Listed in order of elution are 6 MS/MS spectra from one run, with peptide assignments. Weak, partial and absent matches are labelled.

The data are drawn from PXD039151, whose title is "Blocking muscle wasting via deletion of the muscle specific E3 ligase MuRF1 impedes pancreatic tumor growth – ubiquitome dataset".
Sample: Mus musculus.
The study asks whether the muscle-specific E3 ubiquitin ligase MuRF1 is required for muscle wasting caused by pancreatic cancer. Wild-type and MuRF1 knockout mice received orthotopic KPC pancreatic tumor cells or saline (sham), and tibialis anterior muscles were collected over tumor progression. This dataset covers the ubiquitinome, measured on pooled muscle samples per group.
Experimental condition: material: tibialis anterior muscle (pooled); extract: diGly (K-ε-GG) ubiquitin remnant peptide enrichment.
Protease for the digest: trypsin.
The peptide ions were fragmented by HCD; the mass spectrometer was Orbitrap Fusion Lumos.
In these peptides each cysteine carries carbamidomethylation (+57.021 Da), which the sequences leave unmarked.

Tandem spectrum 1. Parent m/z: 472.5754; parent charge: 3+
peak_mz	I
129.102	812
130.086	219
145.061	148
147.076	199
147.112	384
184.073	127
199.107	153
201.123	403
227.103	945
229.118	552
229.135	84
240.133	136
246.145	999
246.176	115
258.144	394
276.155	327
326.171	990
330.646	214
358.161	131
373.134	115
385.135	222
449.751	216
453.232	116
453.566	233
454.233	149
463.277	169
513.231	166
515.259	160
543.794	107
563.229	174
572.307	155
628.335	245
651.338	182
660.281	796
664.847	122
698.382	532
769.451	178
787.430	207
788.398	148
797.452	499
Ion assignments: {"147.11": "y1", "276.16": "y2", "563.23": "y5", "660.28": "y6", "330.65": "y6++", "572.31": "y9++", "664.85": "y11++", "145.06": "b2", "515.26": "b4", "628.34": "b5", "129.10": "y1-H2O", "130.09": "y1-NH3", "258.14": "y2-H2O", "385.14": "int PGDD"}
Hits:
1. SGQK[GG]IKPGDDEK 80%
2. SGQKIK[GG]PGDDEK 15%
The fragments leave the site open.

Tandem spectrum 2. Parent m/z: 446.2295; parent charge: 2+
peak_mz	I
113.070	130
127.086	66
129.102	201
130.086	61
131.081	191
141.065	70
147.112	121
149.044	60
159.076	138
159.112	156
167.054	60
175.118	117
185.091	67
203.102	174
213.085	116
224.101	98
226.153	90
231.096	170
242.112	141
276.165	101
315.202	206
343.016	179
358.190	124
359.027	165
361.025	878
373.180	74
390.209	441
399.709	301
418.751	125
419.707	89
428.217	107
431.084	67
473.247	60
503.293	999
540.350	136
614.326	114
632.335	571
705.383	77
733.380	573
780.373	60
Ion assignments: {"175.12": "y1", "276.17": "y2", "390.21": "y3", "503.29": "y4", "632.34": "y5", "733.38": "y6", "159.08": "b2", "373.18": "y3-NH3", "614.33": "y5-H2O", "358.19": "y6-H2O++", "141.07": "b2-H2O", "242.11": "b3-H2O", "131.08": "a2", "185.09": "int TT-H2O", "203.10": "int TT", "213.09": "int TE-H2O", "231.10": "int TE"}
Hits:
1. GTTELNTR 99%
Modifications: none | Elemental formula: C35H62N12O15 | Mass error: -1.5 ppm | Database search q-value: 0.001

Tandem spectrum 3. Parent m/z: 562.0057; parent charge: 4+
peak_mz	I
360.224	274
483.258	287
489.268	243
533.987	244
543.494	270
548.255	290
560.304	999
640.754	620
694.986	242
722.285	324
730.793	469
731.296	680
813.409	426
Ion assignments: {"360.22": "y4", "489.27": "y5", "560.30": "y6", "483.26": "y8++", "640.75": "b10++", "722.29": "b11++"}
Hits:
1. YSDKHNCPYDYK[GG]AEAAAK 90%
Modifications: a diglycine remnant of ubiquitin on K12 | Elemental formula: C97H141N27O33S | Mass error: +1.4 ppm | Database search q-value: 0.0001

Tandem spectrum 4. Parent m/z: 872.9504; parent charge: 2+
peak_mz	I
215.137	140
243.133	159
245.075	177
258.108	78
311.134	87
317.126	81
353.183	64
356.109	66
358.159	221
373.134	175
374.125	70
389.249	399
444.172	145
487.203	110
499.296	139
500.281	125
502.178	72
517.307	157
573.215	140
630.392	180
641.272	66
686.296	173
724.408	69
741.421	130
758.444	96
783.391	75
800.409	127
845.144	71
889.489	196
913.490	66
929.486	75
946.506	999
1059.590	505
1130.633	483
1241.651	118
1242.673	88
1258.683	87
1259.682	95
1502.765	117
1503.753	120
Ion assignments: {"389.25": "y2", "517.31": "y3", "630.39": "y4", "758.44": "y5", "889.49": "y6", "946.51": "y7", "1059.59": "y8", "1130.63": "y9", "1258.68": "y10", "1502.77": "y12", "243.13": "b2", "358.16": "b3", "487.20": "b4", "686.30": "b6", "499.30": "y3-H2O", "500.28": "y3-NH3", "741.42": "y5-NH3", "929.49": "y7-NH3", "1241.65": "y10-NH3", "215.14": "a2", "245.08": "int ED", "258.11": "int EQ", "317.13": "int GMQ", "373.13": "int DEQ", "444.17": "int DEQA", "502.18": "int EDEQ", "1259.68": "y10 isotope"}
Hits:
1. IEDEQALGMQLQK[GG]K 95%
Modifications: a diglycine remnant of ubiquitin on K13 | Elemental formula: C73H125N21O26S | Mass error: +2.1 ppm | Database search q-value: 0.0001

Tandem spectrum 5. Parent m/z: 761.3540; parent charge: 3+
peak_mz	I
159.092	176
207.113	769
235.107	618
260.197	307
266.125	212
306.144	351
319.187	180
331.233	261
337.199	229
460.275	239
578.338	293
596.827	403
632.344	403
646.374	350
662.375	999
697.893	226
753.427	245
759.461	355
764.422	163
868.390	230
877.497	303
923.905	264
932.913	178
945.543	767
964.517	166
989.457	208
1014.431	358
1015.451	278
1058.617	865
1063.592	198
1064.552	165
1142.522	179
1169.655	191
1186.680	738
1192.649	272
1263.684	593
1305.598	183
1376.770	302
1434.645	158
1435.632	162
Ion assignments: {"1014.43": "y8", "1142.52": "y9", "1305.60": "y10", "1434.65": "y11", "868.39": "y14++", "235.11": "b2", "306.14": "b3", "923.91": "y15-NH3++", "1015.45": "y17-H2O++", "207.11": "a2", "159.09": "W immonium"}
Hits:
1. AYALQSDVEYKADYNSWMK 90%
Modifications: none | Elemental formula: C103H148N24O33S | Mass error: +1.8 ppm | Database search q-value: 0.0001

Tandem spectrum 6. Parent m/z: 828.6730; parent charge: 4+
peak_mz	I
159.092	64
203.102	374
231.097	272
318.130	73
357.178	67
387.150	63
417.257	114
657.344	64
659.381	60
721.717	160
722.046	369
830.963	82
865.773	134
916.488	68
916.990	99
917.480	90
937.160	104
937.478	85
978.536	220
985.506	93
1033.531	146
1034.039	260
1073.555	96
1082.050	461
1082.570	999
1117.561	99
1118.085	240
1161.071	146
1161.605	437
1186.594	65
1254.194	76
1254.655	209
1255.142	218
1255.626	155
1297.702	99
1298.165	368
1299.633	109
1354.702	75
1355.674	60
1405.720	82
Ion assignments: {"417.26": "y2", "659.38": "y4", "978.54": "y7", "916.49": "y15++", "1033.53": "y17++", "1082.05": "y18++", "721.72": "y18+++", "231.10": "b2", "318.13": "b3", "1073.56": "y18-NH3++", "387.15": "b4-H2O", "203.10": "a2", "159.09": "W immonium", "722.05": "y18+++ isotope", "916.99": "y15++ isotope", "1034.04": "y17++ isotope"}
Hits:
1. TESSVTLSWSAPPHGDRPVTIDGYVLEK[GG]R 90%
Modifications: a diglycine remnant of ubiquitin on K28 | Elemental formula: C145H227N41O48 | Mass error: +1.4 ppm | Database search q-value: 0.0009